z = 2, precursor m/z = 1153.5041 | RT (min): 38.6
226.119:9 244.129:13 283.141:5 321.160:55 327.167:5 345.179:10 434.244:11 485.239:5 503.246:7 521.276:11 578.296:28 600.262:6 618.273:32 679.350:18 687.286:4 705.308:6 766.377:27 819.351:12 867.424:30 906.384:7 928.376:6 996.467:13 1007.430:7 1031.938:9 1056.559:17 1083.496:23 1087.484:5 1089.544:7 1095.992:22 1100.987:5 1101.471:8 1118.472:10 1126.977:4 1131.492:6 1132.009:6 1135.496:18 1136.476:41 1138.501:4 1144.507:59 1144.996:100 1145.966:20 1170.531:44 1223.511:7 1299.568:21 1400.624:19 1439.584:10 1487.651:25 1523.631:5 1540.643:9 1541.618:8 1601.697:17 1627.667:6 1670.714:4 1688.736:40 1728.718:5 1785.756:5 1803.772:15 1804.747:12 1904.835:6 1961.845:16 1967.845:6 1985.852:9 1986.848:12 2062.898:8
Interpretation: DKTGTDSNSTESSETSTGSLC[Propionamide]K 0.75
Observed mass: 2304.994 Da
Fragment annotation: 226.119 (b(2)-H2O); 244.129 (b(2)); 321.160 (y(2)); 327.167 (b(3)-H2O); 345.179 (b(3)); 434.244 (y(3)); 485.239 (b(5)-H2O); 503.246 (b(5)); 521.276 (y(4)); 578.296 (y(5)); 600.262 (b(6)-H2O); 618.273 (b(6)); 679.350 (y(6)); 687.286 (b(7)-H2O); 705.308 (b(7)); 766.377 (y(7)); 819.351 (b(8)); 867.424 (y(8)); 906.384 (b(9)); 928.376 (b(19)-NH3²⁺); 996.467 (y(9)); 1007.430 (b(10)); 1031.938 (y(20)²⁺); 1083.496 (y(10)); 1087.484 (y(21)-NH3²⁺); 1095.992 (y(21)²⁺); 1118.472 (b(11)-H2O); 1136.476 (b(11)); 1144.507 (prec-H2O²⁺); 1144.996 (prec-NH3²⁺); 1170.531 (y(11)); 1223.511 (b(12)); 1299.568 (y(12)); 1400.624 (y(13)); 1439.584 (b(14)); 1487.651 (y(14)); 1540.643 (b(15)); 1601.697 (y(15)); 1627.667 (b(16)); 1670.714 (y(16)-H2O); 1688.736 (y(16)); 1728.718 (b(17)); 1785.756 (b(18)); 1803.772 (y(17)); 1904.835 (y(18)); 1961.845 (y(19)); 1967.845 (b(20)-H2O); 1985.852 (b(20)); 1986.848 (b(20) M+1); 2062.898 (y(20))

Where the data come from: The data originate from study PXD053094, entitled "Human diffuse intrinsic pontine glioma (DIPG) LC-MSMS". Organism(s): Homo sapiens. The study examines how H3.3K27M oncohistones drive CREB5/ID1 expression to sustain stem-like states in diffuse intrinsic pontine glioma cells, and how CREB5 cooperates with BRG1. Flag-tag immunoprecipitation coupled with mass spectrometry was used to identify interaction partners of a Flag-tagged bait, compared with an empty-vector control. Experimental condition: material: anti-Flag immunoprecipitate from whole-cell lysate; extract: Flag affinity pull-down, SDS-PAGE gel bands. The protease here was trypsin. The mass spectrometer used was Q Exactive HF, with HCD as the fragmentation method.